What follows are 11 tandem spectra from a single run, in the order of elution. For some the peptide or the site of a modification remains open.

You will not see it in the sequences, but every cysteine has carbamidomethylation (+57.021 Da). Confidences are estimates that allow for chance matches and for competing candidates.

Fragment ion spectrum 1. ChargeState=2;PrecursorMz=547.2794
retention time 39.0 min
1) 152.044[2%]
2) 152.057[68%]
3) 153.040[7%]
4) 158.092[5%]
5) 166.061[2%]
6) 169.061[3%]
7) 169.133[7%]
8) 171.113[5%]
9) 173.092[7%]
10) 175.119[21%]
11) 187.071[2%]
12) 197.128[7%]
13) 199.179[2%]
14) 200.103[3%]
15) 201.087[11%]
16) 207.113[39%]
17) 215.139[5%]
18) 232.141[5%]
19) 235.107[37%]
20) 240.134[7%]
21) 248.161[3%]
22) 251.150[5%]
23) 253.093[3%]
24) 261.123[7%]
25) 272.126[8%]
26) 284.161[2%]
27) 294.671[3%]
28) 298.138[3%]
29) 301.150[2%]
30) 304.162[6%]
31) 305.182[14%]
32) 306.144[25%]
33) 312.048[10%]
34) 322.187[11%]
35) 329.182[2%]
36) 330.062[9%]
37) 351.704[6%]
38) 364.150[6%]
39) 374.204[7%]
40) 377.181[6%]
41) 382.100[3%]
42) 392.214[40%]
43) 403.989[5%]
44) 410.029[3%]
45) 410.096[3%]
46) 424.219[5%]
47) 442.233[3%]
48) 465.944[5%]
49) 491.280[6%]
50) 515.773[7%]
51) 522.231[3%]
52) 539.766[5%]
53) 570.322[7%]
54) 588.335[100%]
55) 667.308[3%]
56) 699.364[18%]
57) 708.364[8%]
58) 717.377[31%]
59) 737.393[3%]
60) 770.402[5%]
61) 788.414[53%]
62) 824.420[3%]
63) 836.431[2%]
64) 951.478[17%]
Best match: AAYAEPVSGTK
Assignment confidence: almost certain
Molecular formula: C48H76N12O17
Species: Ruegeria pomeroyi
Observed mass: 1092.544 Da
Peak annotations:
y2+ +TK: 248.16
y3+ +G: 305.18
y4+ +S: 392.21
y5+ +V: 491.28
y6+ +P: 588.34
y6++: 294.67
y7+ +E: 717.38
y8+ +A: 788.41
y9+ +Y: 951.48
b3+ +AAY: 306.14
b4+ +A: 377.18
y4-H2O+: 374.20
y6-H2O+: 570.32
y7-H2O+: 699.36
y8-H2O+: 770.40
PV-CO internal: 169.13
AE-CO internal: 173.09
PV internal: 197.13
AE internal: 201.09
AY-CO internal: 207.11
AY internal: 235.11
PVS internal: 284.16
AEP internal: 298.14
YAE internal: 364.15

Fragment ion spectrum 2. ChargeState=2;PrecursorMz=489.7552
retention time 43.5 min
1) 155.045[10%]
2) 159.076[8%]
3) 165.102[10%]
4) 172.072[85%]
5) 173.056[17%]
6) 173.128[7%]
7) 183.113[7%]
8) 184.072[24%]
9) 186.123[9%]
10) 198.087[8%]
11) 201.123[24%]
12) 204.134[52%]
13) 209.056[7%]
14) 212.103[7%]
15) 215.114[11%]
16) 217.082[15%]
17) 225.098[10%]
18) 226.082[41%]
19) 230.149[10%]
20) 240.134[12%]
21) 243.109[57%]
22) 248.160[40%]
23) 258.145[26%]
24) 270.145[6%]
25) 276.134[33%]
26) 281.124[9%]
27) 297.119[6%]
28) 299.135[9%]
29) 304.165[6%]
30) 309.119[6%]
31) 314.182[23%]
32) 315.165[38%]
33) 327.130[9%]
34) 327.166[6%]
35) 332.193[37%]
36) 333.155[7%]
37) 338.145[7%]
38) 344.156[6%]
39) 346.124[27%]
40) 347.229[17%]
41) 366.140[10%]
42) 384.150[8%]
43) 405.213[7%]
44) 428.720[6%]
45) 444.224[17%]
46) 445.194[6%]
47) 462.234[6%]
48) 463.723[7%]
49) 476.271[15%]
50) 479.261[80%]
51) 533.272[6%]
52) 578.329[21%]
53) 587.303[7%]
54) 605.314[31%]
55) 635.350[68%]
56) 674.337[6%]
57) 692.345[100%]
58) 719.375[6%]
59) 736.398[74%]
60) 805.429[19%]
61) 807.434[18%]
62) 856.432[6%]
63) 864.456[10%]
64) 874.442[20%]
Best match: NGATGVFQGK
Assignment confidence: almost certain
Molecular formula: C42H67N13O14
Species: Ruegeria pomeroyi
Observed mass: 977.496 Da
Peak annotations:
y2+ +GK: 204.13
y3+ +Q: 332.19
y4+ +F: 479.26
y5+ +V: 578.33
y6+ +G: 635.35
y7+ +T: 736.40
y8+ +A: 807.43
y9+ +G: 864.46
b2+ +NG: 172.07
b3+ +A: 243.11
b4+ +T: 344.16
y2-H2O+: 186.12
y3-H2O+: 314.18
y3-NH3+: 315.17
y4-NH3+: 462.23
y7-NH3+: 719.38
b2-NH3+: 155.05
b3-H2O+: 225.10
b3-NH3+: 226.08
b4-NH3+: 327.13
b5-NH3+: 384.15
a3+: 215.11
TG internal: 159.08
TGV-H2O internal: 240.13
TGV internal: 258.15
FQ internal: 276.13
GVF internal: 304.17
FQG internal: 333.16
TGVF internal: 405.21
Apparently also in the isolation window: GDLSEEVTK (2+), giving b2+ 173.06, y2+ 248.16, y3+ 347.23, y4+ 476.27, y5+ 605.31, y6+ 692.35, y7+ 805.43

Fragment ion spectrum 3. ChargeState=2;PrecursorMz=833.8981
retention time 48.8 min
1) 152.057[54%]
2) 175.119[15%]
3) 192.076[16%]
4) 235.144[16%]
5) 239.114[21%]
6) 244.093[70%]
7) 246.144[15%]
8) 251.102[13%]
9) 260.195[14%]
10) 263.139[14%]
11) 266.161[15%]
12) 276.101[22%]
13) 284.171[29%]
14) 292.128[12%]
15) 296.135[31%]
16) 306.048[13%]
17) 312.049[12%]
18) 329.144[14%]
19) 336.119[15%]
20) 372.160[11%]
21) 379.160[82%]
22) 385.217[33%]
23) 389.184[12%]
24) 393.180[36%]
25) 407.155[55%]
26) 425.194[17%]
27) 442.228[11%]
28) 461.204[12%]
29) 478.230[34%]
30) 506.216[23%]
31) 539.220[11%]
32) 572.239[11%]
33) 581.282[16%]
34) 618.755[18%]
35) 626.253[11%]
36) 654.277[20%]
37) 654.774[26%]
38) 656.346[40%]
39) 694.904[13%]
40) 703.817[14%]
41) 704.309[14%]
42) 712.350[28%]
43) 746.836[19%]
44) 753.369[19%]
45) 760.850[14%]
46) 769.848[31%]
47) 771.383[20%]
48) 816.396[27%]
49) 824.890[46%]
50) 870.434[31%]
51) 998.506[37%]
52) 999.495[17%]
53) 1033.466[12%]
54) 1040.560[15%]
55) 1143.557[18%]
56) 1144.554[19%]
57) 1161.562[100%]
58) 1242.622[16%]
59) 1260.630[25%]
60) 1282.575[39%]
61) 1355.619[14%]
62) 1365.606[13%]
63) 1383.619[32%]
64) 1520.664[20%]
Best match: AGDYVYQVDRDTHK
Assignment confidence: almost certain
Molecular formula: C72H107N21O25
Species: Ruegeria pomeroyi
Observed mass: 1665.782 Da
Peak annotations:
y2+ +HK: 284.17
y3+ +T: 385.22
y5+ +RD: 656.35
y6+ +D: 771.38
y7+ +V: 870.43
y8+ +Q: 998.51
y9+ +Y: 1161.56
y9++: 581.28
y10+ +V: 1260.63
y11++ +Y: 712.35
b3+ +AGD: 244.09
b4+ +Y: 407.16
b5+ +V: 506.22
b11+: 1282.58
b12+ +T: 1383.62
b13+ +H: 1520.66
b13++: 760.85
y2-H2O+: 266.16
y6-H2O+: 753.37
y9-H2O+: 1143.56
y9-NH3+: 1144.55
y10-H2O+: 1242.62
b12-H2O+: 1365.61
a4+: 379.16
a5+: 478.23
a12+: 1355.62
precursor-H2O++: 824.89
YV-CO internal: 235.14
TH internal: 239.11
YV internal: 263.14
YQ internal: 292.13
GDY internal: 336.12

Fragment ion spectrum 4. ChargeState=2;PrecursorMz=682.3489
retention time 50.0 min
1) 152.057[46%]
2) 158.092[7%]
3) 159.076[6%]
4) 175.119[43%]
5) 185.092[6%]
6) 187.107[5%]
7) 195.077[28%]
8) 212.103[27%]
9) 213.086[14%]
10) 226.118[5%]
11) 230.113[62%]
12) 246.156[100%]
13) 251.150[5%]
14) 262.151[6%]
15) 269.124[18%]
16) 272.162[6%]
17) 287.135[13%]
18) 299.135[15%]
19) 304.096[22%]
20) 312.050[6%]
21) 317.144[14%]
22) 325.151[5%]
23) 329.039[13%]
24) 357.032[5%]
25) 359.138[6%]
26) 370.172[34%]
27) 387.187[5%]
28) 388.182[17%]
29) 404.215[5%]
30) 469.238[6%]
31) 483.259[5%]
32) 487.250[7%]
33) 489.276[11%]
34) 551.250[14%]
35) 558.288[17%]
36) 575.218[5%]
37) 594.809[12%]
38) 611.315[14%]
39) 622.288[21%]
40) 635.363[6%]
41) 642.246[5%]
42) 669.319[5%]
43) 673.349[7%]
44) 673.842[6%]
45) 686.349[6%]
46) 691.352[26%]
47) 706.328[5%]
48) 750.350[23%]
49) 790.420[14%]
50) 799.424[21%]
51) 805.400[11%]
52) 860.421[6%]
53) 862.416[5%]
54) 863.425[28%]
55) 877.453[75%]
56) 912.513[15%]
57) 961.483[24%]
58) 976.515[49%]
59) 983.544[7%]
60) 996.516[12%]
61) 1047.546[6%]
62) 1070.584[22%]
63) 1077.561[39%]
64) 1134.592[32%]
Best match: TQSALLQAM(ox)QEK
Assignment confidence: almost certain
Molecular formula: C56H98N16O21S
Species: Ruegeria pomeroyi
Observed mass: 1362.683 Da
Peak annotations:
y3+ +QEK: 404.22
y4+ +M(ox): 551.25
y5+ +A: 622.29
y6+ +Q: 750.35
y7+ +L: 863.43
y8+ +L: 976.52
y9+ +A: 1047.55
y10+ +S: 1134.59
b2+ +TQ: 230.11
b3+ +S: 317.14
b4+ +A: 388.18
y3-NH3+: 387.19
y4-CH4SO+: 487.25
y5-CH4SO+: 558.29
y6-CH4SO+: 686.35
y8-CH4SO+: 912.51
y10-CH4SO+: 1070.58
b2-H2O+: 212.10
b2-NH3+: 213.09
b3-H2O+: 299.14
b4-H2O+: 370.17
b5-H2O+: 483.26
precursor-H2O++: 673.35
precursor-NH3++: 673.84
QSA-H2O internal: 269.12
SAL internal: 272.16
QSA internal: 287.14

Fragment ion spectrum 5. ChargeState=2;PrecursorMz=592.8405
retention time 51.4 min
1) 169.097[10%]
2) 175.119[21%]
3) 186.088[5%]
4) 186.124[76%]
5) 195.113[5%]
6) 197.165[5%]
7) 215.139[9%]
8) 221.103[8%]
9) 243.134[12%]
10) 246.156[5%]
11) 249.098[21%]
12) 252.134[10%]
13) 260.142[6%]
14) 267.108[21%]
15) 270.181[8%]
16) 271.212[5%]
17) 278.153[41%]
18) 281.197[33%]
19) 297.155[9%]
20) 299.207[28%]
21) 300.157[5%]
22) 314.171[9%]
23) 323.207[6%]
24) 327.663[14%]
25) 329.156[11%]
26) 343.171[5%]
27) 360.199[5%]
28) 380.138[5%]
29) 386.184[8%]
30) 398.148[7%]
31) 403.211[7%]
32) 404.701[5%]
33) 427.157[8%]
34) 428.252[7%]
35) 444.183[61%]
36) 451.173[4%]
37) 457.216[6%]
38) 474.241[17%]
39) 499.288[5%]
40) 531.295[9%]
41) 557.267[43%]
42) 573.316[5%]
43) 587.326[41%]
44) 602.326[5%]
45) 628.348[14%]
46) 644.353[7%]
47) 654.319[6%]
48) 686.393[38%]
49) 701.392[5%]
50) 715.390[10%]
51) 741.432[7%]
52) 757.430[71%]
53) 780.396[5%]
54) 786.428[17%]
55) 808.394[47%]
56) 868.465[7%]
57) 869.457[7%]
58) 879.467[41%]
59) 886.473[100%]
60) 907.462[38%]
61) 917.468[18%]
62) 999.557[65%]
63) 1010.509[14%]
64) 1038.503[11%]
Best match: GKIEAVINNAR
Assignment confidence: almost certain
Molecular formula: C50H89N17O16
Species: Ruegeria pomeroyi
Observed mass: 1183.666 Da
Peak annotations:
y1+ +R: 175.12
y2+ +A: 246.16
y3+ +N: 360.20
y4+ +N: 474.24
y5+ +I: 587.33
y6+ +V: 686.39
y7+ +A: 757.43
y8+ +E: 886.47
y9+ +I: 999.56
b2+ +GK: 186.12
b3+ +I: 299.21
b4+ +E: 428.25
b5+ +A: 499.29
y3-NH3+: 343.17
y4-NH3+: 457.22
y8-H2O+: 868.47
b2-NH3+: 169.10
b3-H2O+: 281.20
a3+: 271.21
NA internal: 186.09
IE-CO internal: 215.14
IE internal: 243.13
EAV internal: 300.16
IEA internal: 314.17
Apparently also in the isolation window: RGDDLPPGVMK (2+), giving y2+ 278.15, b3+ 329.16, b4+ 444.18, y5+ 531.30, b5+ 557.27, y6+ 628.35, b6+ 654.32, y7+ 741.43, b8+ 808.39, b9+ 907.46, b10+ 1038.50

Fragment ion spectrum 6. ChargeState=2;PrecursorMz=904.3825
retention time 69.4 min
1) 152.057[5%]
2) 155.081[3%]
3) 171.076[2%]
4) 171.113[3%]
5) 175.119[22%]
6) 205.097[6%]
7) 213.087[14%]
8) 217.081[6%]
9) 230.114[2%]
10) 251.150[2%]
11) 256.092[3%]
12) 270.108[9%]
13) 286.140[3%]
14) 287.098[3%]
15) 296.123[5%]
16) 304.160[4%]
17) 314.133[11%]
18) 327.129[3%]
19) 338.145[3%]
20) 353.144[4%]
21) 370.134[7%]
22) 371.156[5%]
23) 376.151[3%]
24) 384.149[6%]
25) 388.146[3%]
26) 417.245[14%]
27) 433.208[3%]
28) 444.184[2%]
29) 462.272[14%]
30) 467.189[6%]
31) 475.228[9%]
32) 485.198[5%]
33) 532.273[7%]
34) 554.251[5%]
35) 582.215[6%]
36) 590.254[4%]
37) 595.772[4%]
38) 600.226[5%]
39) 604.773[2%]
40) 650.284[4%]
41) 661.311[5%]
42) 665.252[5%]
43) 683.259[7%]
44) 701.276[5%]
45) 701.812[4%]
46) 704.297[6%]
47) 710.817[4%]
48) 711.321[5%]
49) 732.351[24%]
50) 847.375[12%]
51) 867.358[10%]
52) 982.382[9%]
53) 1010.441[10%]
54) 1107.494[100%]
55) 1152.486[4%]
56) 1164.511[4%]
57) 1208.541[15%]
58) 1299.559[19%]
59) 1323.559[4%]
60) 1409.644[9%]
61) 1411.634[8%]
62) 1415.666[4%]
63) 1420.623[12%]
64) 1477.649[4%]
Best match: TDGGGPDTPYDAEDLER
Assignment confidence: almost certain
Molecular formula: C74H110N20O33
Species: Ruegeria pomeroyi
Observed mass: 1806.750 Da
Peak annotations:
y1+ +R: 175.12
y2+ +E: 304.16
y3+ +L: 417.25
y4+ +D: 532.27
y5+ +E: 661.31
y6+ +A: 732.35
y7+ +D: 847.38
y8+ +Y: 1010.44
y9+ +P: 1107.49
y9++: 554.25
y10+ +T: 1208.54
y10++: 604.77
y11+ +D: 1323.56
y12+ +P: 1420.62
y12++: 710.82
y13+ +G: 1477.65
b2+ +TD: 217.08
b5+ +GGG: 388.15
b6+ +P: 485.20
b7+ +D: 600.23
b8+ +T: 701.28
y10-H2O++: 595.77
y12-H2O++: 701.81
b3-H2O+: 256.09
b5-H2O+: 370.13
b6-H2O+: 467.19
b7-H2O+: 582.22
b8-H2O+: 683.26
GP internal: 155.08
PD internal: 213.09
GPD internal: 270.11
DGGG internal: 287.10
PDT-H2O internal: 296.12
PDT internal: 314.13
GGPD internal: 327.13
GPDT internal: 371.16
PYD internal: 376.15
y12++ isotope: 711.32

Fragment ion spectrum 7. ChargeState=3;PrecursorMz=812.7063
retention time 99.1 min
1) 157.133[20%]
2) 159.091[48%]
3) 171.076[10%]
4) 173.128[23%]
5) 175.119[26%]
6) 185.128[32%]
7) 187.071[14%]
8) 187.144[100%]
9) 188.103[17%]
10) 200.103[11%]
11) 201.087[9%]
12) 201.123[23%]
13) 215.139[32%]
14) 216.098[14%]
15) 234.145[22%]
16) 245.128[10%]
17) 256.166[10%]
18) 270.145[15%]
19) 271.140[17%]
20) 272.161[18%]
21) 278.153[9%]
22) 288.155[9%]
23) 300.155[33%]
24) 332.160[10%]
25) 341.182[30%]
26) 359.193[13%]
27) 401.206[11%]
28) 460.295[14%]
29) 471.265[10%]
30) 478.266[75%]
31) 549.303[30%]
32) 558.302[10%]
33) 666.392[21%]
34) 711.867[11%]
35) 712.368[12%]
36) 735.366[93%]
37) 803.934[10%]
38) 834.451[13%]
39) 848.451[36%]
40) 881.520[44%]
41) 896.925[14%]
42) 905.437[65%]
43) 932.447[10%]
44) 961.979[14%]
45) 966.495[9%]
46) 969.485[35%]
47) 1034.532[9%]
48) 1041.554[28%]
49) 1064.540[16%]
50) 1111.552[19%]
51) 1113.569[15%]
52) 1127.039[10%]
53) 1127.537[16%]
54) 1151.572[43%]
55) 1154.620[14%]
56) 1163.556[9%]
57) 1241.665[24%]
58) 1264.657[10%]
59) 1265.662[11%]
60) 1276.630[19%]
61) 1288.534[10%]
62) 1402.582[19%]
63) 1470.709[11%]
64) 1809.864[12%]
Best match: NTQGFTHMGGEGANWIGEAPFSK
Assignment confidence: highly likely
Molecular formula: C107H154N30O34S
Species: Ruegeria pomeroyi
Observed mass: 2435.097 Da
Peak annotations:
y2+ +SK: 234.15
y4+ +PF: 478.27
y5+ +A: 549.30
y7+ +GE: 735.37
y8+ +I: 848.45
y9+ +W: 1034.53
y12+ +GAN: 1276.63
b2+ +NT: 216.10
b13+: 1288.53
b14+ +N: 1402.58
a2+: 188.10
IGE internal: 300.16
PFS internal: 332.16
immonium W: 159.09
Apparently also in the isolation window: SLSALSTEMKDLATR (2+), giving y1+ 175.12, b2+ 201.12, b3+ 288.16, b4+ 359.19, y7+ 834.45, y9+ 1064.54, y10+ 1151.57, b11+ 1163.56, y11+ 1264.66

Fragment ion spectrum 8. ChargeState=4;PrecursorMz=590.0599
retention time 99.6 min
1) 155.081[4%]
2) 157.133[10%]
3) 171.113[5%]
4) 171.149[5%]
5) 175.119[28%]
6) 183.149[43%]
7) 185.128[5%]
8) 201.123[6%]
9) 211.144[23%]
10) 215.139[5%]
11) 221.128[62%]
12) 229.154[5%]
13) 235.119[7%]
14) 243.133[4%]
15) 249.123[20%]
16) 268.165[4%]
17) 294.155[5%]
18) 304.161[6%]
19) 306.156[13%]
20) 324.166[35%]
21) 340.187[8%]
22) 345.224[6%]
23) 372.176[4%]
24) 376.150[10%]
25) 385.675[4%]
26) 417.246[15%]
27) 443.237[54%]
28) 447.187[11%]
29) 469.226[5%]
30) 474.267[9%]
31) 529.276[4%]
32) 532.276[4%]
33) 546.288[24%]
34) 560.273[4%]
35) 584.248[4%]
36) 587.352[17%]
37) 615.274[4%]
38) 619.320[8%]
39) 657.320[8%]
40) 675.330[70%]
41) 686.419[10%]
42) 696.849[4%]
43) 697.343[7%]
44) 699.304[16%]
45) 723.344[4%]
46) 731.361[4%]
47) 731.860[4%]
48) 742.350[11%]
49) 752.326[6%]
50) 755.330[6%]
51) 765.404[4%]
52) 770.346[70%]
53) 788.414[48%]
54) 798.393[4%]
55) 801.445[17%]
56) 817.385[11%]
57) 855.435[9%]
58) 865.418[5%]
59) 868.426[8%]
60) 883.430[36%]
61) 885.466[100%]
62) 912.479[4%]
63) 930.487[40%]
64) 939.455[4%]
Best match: VGHPLDPTTEIGPLIGEEHFAK
Assignment confidence: about even
Observed mass: 2356.210 Da
Peak annotations:
y7+: 817.39
b3+ +VGH: 294.16
b6+ +PLD: 619.32
y2-NH3+: 201.12
y4-NH3++: 243.13
y6-H2O+: 742.35
y6-NH3++: 372.18

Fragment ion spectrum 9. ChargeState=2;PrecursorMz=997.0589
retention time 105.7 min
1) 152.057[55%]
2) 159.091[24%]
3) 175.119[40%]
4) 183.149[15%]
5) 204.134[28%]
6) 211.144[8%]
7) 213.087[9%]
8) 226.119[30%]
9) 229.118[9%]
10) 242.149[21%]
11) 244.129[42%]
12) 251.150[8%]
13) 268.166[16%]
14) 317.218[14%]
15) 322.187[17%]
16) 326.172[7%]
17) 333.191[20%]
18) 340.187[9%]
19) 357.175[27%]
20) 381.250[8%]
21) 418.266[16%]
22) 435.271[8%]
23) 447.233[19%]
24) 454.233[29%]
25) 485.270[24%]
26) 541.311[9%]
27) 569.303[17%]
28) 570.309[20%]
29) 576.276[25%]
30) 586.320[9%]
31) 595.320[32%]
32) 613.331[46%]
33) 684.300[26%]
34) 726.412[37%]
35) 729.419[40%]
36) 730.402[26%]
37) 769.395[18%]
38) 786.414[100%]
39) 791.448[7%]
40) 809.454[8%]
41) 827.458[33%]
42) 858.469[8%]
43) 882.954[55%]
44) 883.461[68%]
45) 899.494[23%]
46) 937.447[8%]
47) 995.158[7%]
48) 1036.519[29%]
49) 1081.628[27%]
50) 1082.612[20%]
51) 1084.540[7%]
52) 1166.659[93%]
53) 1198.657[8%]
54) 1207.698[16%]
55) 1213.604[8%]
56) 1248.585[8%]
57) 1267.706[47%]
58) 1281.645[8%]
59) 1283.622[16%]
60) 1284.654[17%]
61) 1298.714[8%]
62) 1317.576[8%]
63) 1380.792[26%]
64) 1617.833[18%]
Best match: AGIDKQITPGILPIENWK
Assignment confidence: almost certain
Molecular formula: C92H149N23O26
Species: Ruegeria pomeroyi
Observed mass: 1992.103 Da
Peak annotations:
y2+ +WK: 333.19
y3+ +N: 447.23
y4+ +E: 576.28
y6+ +PI: 786.41
y7+ +L: 899.49
y10+ +PGI: 1166.66
y11+ +T: 1267.71
y12+ +I: 1380.79
b3+ +AGI: 242.15
b4+ +D: 357.18
b5+ +K: 485.27
b6+ +Q: 613.33
b7+ +I: 726.41
b8+ +T: 827.46
b12+: 1207.70
b6-H2O+: 595.32
b8-H2O+: 809.45
LP-CO internal: 183.15
LP internal: 211.14
DK internal: 244.13
PGI internal: 268.17
PIE internal: 340.19
PGIL internal: 381.25
immonium W: 159.09
Apparently also in the isolation window: IDPPSWSEPGVVPDVTLGK (2+), giving y2+ 204.13, b2+ 229.12, y3+ 317.22, b3+ 326.17, y4+ 418.27, y11+ 1081.63

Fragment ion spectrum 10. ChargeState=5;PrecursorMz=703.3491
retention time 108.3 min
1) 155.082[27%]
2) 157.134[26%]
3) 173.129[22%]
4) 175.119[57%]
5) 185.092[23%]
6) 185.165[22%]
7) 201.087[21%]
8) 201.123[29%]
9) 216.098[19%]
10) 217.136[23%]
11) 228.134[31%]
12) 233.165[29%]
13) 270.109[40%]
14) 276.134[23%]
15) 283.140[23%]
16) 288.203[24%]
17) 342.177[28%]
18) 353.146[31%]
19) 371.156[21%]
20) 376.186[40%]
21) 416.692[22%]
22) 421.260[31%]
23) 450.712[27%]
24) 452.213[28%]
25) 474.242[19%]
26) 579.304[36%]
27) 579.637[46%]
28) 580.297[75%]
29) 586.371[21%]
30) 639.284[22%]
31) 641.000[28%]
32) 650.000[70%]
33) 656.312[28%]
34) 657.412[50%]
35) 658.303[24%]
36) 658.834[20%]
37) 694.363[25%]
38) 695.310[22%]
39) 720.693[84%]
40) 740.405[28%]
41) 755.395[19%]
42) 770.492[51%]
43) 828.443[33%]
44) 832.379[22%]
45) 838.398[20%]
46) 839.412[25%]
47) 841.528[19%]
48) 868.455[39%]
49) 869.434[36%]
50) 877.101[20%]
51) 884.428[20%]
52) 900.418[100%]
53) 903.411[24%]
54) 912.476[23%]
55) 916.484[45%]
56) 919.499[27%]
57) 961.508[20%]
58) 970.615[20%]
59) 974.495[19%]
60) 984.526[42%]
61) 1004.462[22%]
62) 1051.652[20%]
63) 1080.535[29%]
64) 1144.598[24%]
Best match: AANWNVVEPGDTVPDLRGFQQTLTAHDGPHGGR
Assignment confidence: highly likely
Molecular formula: C152H230N48O49
Species: Ruegeria pomeroyi
Observed mass: 3511.709 Da
Peak annotations:
y1+ +R: 175.12
y6+: 580.30
y7+ +D: 695.31
y8+ +H: 832.38
y8++: 416.69
y9+ +A: 903.41
y9++: 452.21
y10+ +T: 1004.46
y18++: 974.50
y18+++: 650.00
y20++ +PD: 1080.54
y20+++: 720.69
y25+++: 877.10
b6+: 656.31
b7+ +V: 755.40
b8+ +E: 884.43
b6-NH3+: 639.28
PGD internal: 270.11
PGDT internal: 371.16

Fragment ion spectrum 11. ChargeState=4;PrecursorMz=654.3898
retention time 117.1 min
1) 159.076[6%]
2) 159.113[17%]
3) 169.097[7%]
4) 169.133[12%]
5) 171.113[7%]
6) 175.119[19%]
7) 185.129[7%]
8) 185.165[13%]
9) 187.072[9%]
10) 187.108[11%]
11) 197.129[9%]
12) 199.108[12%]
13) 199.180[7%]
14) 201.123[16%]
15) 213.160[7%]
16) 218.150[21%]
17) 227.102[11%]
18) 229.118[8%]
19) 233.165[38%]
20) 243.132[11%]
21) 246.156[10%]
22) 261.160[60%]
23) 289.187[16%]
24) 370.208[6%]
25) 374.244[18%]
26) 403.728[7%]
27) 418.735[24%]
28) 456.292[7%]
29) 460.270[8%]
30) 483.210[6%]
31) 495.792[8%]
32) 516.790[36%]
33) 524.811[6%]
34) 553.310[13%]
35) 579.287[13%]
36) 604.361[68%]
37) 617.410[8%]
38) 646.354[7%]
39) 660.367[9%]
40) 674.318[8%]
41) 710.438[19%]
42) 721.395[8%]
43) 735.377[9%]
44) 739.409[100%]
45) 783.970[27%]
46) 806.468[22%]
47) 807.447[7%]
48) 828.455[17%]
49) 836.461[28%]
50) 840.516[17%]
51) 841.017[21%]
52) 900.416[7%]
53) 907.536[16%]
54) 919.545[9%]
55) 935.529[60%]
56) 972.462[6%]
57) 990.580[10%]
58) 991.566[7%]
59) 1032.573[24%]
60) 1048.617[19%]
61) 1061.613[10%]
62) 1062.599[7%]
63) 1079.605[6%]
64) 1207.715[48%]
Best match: SVIRPADPVLFLVPQDRPLVIAAK
Assignment confidence: highly likely
Molecular formula: C122H204N32O31
Species: Ruegeria pomeroyi
Observed mass: 2613.530 Da
Peak annotations:
y2+ +AK: 218.15
y3+ +A: 289.19
y11+: 1207.72
y11++: 604.36
y13++ +LV: 710.44
y14++ +F: 783.97
y15++ +L: 840.52
b2+ +SV: 187.11
b4+ +IR: 456.29
b7+ +PAD: 739.41
b7++: 370.21
b8+ +P: 836.46
b8++: 418.74
b9+ +V: 935.53
b10+ +L: 1048.62
b10++: 524.81
y2-NH3+: 201.12
b2-H2O+: 169.10
b7-H2O+: 721.40
a2+: 159.11
a9+: 907.54
AD-CO internal: 159.08
PV-CO internal: 169.13
IA internal: 185.13
VI-CO internal: 185.17
AD internal: 187.07
PV internal: 197.13
VI internal: 213.16
LF-CO internal: 233.17
LF internal: 261.16
LFL internal: 374.24
y15++ isotope: 841.02

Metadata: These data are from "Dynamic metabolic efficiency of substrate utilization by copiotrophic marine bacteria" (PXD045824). Organisms in this study: Alteromonas macleodii and Ruegeria pomeroyi DSS-3. Experimental condition: strain: DSS-3; material: cells; medium: glucose + acetate. Digestion: trypsin. The instrument in this experiment was Orbitrap Fusion.